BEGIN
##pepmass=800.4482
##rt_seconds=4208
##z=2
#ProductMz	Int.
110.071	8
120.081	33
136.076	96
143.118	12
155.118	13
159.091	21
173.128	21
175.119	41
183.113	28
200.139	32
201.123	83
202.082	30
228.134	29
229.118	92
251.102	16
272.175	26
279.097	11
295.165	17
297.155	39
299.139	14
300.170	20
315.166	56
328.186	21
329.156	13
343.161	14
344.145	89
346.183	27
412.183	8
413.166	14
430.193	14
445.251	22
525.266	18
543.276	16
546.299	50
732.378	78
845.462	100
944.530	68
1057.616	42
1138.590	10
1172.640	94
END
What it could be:
1. LSNIDLVLWTVGNR, probability 0.99
Modifications: none | Share of listed intensity explained: 76% | Source protein: DhnA (SEB0018, Q935X8) | Position in protein: 240-253 | Residues whose order the peaks leave open: L1-S2, G12-N13
Fragment ions: 175.119 y1 +R, 346.183 y3 +GN, 445.251 y4 +V, 546.299 y5 +T, 732.378 y6 +W, 845.462 y7 +L, 944.530 y8 +V, 1057.616 y9 +L, 1172.640 y10 +D, 201.123 b2 +LS, 315.166 b3 +N, 543.276 b5 +ID, 329.156 y3-NH3, 183.113 b2-H2O, 297.155 b3-H2O, 525.266 b5-H2O, 173.128 a2, 200.139 internal-NI-CO, 202.082 internal-SN, 228.134 internal-NI, 229.118 internal-ID, 272.175 internal-LW-CO, 300.170 internal-LW, 328.186 internal-DLV, 343.161 internal-NID, 430.193 internal-SNID, 159.091 W immonium

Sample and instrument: The sample material stems from Synechococcus elongatus PCC 7942 = FACHB-805. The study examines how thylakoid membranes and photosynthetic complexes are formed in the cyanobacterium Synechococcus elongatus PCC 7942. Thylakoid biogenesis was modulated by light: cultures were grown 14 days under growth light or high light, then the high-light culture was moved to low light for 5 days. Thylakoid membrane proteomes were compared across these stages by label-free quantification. Sample conditions: strain: PCC 7942; material: isolated thylakoid membranes; genotype: wild type; medium: BG11; treatment: growth light (40 µmol photons m-2 s-1); time: 14 days. The enzyme used for digestion was trypsin. Tandem mass spectra were obtained on Q Exactive.